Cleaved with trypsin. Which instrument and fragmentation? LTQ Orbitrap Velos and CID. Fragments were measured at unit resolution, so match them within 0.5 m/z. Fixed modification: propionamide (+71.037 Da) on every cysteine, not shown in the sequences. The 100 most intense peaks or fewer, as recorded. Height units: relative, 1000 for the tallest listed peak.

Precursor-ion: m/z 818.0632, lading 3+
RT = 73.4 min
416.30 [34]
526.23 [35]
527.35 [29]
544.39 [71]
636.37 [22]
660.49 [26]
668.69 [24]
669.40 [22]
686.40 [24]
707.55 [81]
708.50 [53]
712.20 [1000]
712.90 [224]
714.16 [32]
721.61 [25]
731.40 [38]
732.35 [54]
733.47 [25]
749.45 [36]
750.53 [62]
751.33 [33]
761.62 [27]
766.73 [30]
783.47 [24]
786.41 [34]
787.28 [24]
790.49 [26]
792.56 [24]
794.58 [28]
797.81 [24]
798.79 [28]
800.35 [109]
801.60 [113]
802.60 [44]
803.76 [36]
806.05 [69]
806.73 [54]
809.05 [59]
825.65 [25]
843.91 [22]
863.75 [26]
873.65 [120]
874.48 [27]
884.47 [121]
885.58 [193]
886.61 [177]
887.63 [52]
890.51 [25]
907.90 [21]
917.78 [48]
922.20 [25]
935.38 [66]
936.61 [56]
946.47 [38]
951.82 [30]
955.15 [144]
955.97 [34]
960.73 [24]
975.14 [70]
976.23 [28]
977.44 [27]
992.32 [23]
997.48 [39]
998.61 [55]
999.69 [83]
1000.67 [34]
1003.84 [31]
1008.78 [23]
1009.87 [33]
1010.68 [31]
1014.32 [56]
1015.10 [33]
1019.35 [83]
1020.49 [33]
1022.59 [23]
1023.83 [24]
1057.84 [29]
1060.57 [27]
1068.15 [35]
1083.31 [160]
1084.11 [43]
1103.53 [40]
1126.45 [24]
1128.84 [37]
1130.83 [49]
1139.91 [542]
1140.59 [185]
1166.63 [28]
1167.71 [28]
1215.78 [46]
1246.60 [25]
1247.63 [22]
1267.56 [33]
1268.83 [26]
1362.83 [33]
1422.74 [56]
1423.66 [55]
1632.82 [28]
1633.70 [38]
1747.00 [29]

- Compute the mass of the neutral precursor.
  2451.168 Da, where the mass equals 3 times (m/z − 1.00728).

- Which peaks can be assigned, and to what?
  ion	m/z
y3	416.30
y4	544.39
y5	707.55
b16++	873.65
y7	935.38
b17++ or y16-H2O++	955.15
b10 or b18++	1019.35
b19++	1083.31
b20++	1139.91
b11	1166.63
b12	1267.56
b15	1632.82

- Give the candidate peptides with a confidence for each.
  (pyro)-QSDLVIHAGDFTSYDLYQQIR 99%